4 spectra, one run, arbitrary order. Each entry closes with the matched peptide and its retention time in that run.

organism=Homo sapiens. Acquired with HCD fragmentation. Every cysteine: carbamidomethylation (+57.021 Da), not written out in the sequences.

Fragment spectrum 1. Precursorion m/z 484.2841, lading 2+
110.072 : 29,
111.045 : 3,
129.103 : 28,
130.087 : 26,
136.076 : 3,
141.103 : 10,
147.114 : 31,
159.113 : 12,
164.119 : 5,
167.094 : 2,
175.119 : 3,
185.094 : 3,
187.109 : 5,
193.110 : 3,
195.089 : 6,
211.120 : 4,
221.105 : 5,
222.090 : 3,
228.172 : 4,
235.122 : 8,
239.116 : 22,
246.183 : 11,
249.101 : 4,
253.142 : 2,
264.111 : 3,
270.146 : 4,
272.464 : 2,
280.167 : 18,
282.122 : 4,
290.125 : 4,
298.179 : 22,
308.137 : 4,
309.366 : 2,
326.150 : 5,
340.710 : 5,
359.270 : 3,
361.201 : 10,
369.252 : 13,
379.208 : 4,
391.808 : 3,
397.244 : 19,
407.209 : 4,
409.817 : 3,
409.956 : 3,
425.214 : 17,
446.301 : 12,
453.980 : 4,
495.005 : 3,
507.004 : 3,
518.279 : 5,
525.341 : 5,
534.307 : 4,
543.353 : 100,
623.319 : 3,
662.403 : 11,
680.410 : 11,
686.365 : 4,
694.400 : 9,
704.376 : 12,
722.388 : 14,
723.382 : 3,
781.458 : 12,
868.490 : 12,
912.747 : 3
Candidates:
1. VSTHPSIVK: confident
Assigned peaks: 147.114 -> y1, 246.183 -> y2, 359.270 -> y3, 446.301 -> y4, 543.353 -> y5, 680.410 -> y6, 340.710 -> y6^2+, 781.458 -> y7, 868.490 -> y8, 187.109 -> b2, 425.214 -> b4, 722.388 -> b7, 129.103 -> y1-18, 130.087 -> y1-17, 228.172 -> y2-18, 525.341 -> y5-18, 662.403 -> y6-18, 270.146 -> b3-18, 407.209 -> b4-18, 704.376 -> b7-18, 159.113 -> a2, 185.094 -> PS internal, 211.120 -> TH-28 internal, 221.105 -> TH-18 internal, 235.122 -> HP internal, 239.116 -> TH internal, 280.167 -> PSI-18 internal, 298.179 -> PSI internal, 308.137 -> STH-18 internal, 326.150 -> STH internal, 397.244 -> PSIV internal, 110.072 -> imm(H)
Retention time: 26.5 min

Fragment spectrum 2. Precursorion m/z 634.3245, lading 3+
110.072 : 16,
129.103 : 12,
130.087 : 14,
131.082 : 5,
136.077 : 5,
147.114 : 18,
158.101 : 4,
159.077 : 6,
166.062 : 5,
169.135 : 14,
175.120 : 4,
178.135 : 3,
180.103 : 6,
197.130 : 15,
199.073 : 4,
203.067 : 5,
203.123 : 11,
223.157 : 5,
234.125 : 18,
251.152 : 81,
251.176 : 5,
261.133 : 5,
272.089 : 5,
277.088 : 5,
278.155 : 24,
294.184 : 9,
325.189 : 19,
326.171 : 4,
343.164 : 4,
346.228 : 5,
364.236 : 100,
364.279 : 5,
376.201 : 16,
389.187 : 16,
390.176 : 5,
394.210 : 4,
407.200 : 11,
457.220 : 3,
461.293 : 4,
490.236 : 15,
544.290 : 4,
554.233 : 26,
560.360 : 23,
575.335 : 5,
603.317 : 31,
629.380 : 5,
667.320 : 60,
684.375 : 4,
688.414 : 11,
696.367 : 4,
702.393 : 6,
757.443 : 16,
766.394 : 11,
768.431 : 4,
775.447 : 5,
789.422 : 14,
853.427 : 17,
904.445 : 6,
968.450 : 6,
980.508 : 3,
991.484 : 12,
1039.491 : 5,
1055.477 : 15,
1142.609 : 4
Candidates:
1. LHIPVQSASDSVLM[Oxidation]EMK: confident
Assigned peaks: 147.114 -> y1, 278.155 -> y2, 407.200 -> y3, 554.233 -> y4, 667.320 -> y5, 766.394 -> y6, 853.427 -> y7, 968.450 -> y8, 1055.477 -> y9, 251.152 -> b2, 364.236 -> b3, 461.293 -> b4, 560.360 -> b5, 688.414 -> b6, 775.447 -> b7, 129.103 -> y1-18, 130.087 -> y1-17, 261.133 -> y2-17, 389.187 -> y3-18, 390.176 -> y3-17, 490.236 -> y4-64, 603.317 -> y5-64, 702.393 -> y6-64, 789.422 -> y7-64, 904.445 -> y8-64, 991.484 -> y9-64, 346.228 -> b3-18, 757.443 -> b7-18, 223.157 -> a2, 131.082 -> SA-28 internal, 159.077 -> SA internal, 169.135 -> PV-28 internal, 197.130 -> PV internal, 203.067 -> SD internal, 277.088 -> M[Oxidation]E internal, 325.189 -> PVQ internal, 110.072 -> imm(H)
Retention time: 52.3 min

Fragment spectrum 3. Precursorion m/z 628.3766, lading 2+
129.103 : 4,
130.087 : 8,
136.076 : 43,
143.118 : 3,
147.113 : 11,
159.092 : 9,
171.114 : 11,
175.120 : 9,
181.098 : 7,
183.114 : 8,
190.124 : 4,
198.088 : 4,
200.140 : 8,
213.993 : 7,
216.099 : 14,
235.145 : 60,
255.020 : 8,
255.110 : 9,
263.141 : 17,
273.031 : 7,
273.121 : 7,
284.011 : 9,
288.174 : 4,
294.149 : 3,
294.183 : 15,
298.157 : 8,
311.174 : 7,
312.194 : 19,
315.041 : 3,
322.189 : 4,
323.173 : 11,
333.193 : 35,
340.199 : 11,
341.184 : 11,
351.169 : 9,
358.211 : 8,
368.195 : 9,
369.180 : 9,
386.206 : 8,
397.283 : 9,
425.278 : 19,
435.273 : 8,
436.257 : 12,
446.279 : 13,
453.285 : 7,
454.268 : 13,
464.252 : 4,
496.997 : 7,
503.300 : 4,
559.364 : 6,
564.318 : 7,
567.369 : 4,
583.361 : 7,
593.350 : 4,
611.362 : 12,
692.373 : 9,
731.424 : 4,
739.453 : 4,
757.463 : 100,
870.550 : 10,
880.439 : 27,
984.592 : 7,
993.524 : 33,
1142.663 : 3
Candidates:
1. IGTNLPTLLWK: confident
Assigned peaks: 147.113 -> y1, 333.193 -> y2, 446.279 -> y3, 559.364 -> y4, 757.463 -> y6, 870.550 -> y7, 984.592 -> y8, 1142.663 -> y10, 171.114 -> b2, 386.206 -> b4, 129.103 -> y1-18, 130.087 -> y1-17, 739.453 -> y6-18, 368.195 -> b4-18, 369.180 -> b4-17, 143.118 -> a2, 358.211 -> a4, 255.110 -> GTN-18 internal, 273.121 -> GTN internal, 294.183 -> LPT-18 internal, 312.194 -> LPT internal, 425.278 -> LPTL internal, 611.362 -> PTLLW internal, 159.092 -> imm(W)
Retention time: 61.1 min

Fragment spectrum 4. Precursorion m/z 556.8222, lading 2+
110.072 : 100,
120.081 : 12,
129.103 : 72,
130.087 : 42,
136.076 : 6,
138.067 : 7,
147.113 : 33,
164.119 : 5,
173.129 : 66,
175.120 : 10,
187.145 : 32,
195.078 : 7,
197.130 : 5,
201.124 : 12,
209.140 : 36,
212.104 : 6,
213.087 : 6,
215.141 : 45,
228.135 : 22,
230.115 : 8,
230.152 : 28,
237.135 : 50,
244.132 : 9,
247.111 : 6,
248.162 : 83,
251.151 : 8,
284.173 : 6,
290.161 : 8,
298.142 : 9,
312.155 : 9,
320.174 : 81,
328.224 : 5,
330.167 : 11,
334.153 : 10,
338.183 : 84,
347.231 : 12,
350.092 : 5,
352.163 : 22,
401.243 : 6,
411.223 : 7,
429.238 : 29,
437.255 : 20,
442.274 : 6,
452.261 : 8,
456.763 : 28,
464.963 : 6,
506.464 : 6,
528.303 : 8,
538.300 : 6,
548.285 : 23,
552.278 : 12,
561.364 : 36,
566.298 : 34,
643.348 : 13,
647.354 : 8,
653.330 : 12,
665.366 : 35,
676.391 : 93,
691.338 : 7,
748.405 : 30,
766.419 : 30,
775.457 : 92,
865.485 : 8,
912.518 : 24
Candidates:
1. SLHVDTLVTK: confident
Assigned peaks: 147.113 -> y1, 248.162 -> y2, 347.231 -> y3, 561.364 -> y5, 676.391 -> y6, 775.457 -> y7, 912.518 -> y8, 456.763 -> y8^2+, 201.124 -> b2, 338.183 -> b3, 437.255 -> b4, 552.278 -> b5, 653.330 -> b6, 766.419 -> b7, 865.485 -> b8, 129.103 -> y1-18, 130.087 -> y1-17, 230.152 -> y2-18, 320.174 -> b3-18, 748.405 -> b7-18, 173.129 -> a2, 187.145 -> TL-28 internal, 197.130 -> TL-18 internal, 209.140 -> HV-28 internal, 215.141 -> TL internal, 237.135 -> HV internal, 251.151 -> LH internal, 312.155 -> DTL-18 internal, 330.167 -> DTL internal, 352.163 -> HVD internal, 429.238 -> VDTL internal, 110.072 -> imm(H)
Retention time: 36.7 min